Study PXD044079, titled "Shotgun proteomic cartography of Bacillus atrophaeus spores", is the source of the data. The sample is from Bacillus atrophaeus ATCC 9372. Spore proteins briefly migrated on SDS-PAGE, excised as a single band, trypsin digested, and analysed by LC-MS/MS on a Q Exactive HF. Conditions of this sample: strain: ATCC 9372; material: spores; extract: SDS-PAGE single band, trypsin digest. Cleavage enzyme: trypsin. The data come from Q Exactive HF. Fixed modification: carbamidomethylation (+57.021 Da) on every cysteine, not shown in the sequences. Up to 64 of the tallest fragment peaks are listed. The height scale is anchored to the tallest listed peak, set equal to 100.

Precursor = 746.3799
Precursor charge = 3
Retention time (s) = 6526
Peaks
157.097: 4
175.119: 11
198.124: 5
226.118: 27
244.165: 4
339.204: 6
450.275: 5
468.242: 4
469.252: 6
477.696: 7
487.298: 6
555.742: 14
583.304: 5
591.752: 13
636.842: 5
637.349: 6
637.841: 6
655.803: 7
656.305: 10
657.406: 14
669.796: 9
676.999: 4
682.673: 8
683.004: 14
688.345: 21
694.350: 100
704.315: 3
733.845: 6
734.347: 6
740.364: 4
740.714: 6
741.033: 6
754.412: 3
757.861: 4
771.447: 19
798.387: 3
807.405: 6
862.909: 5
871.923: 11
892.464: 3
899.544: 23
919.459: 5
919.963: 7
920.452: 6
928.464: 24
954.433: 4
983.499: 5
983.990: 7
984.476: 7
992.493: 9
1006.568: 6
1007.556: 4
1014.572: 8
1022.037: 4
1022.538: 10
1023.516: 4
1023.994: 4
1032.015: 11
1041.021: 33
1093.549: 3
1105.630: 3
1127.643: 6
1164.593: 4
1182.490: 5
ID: GVPQIEVSFDIDKNGIVNVR with a calcium ion in place of two protons (+37.947 Da) (unlocalised)
Confidence: strong
Taxon: Bacillus atrophaeus
Observed mass: 2236.118 Da
Peak assignments:
- 157.097: b2
- 175.119: y1
- 198.124: int(PQ-CO)
- 226.118: int(PQ)
- 339.204: int(PQI)
- 450.275: y8++
- 468.242: int(PQIE)
- 487.298: y4
- 657.406: y6
- 694.350: y18+++
- 733.845: b13++
- 734.347: b13++ isotope
- 754.412: y7-NH3
- 757.861: y13++
- 771.447: y7
- 798.387: y14-H2O++
- 807.405: y14++
- 862.909: y15-H2O++
- 871.923: y15++
- 899.544: y8
- 919.459: y16-H2O++
- 919.963: y16-NH3++
- 928.464: y16++
- 983.499: y17-H2O++
- 983.990: y17-NH3++
- 992.493: y17++
- 1014.572: y9
- 1032.015: b19++
- 1041.021: y18++
- 1127.643: y10